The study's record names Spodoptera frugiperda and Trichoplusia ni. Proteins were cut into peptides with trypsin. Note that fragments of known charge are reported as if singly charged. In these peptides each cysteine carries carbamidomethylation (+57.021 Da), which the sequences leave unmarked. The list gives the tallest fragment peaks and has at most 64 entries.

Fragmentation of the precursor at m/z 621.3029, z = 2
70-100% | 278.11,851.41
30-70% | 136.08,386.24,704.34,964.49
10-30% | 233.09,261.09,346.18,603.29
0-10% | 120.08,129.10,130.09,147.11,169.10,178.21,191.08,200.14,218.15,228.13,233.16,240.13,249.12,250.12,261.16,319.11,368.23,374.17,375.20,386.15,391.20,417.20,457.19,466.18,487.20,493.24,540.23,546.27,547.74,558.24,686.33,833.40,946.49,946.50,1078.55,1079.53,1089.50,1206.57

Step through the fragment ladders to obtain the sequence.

The uncharged mass of the precursor at m/z 621.3029 (2+) is 1240.591 Da.

With water plus a proton (19.018) as the starting point, the y ladder from the C-terminus reads:
y1 147.11: +128.09 = K
y2 218.15: +71.04 = A
y4 386.24: +168.09 = possibly A + P (order not shown)
y5 546.27: +160.03 = C(+57.02)
y6 603.29: +57.02 = G
y7 704.34: +101.05 = T
y8 851.41: +147.07 = F
y9 964.49: +113.08 = L/I
Beyond the last y ion, up to the whole peptide (MH+): 277.11 = possibly N + Y (order not shown)

The b-ion series, read from the N-terminus, with a start of 1.007 (one proton):
b2 278.11: +277.10 = possibly N + Y (order not shown)
b3 391.20: +113.09 = L/I

So far the sequence reads (277.10 Da)LFTGC(168.09 Da)AK, with masses in place of the unread parts. I and L are not distinguished.

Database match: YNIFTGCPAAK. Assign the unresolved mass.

YN weighs 277.106, for the gap of 277.10.
PA weighs 168.090, for the gap of 168.09.
Whole peptide: calculated 1240.591 Da, measured 1240.591.

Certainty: 99%
Matched peaks:
120.08  F immonium
129.10  y1-H2O
130.09  y1-NH3
136.08  Y immonium
147.11  y1
169.10  internal PA
200.14  y2-H2O
218.15  y2
228.13  internal NI
233.16  internal IF-CO
240.13  internal PAA
249.12  internal FT
250.12  a2
261.09  b2-NH3
261.16  internal IF
278.11  b2
319.11  internal TGC
368.23  y4-H2O
374.17  b3-NH3
375.20  internal NIF
386.15  internal GCPA
386.24  y4
391.20  b3
417.20  y8-H2O 2+
466.18  internal FTGC
546.27  y5
603.29  y6
686.33  y7-H2O
704.34  y7
833.40  y8-H2O
851.41  y8
946.49  y9-H2O
964.49  y9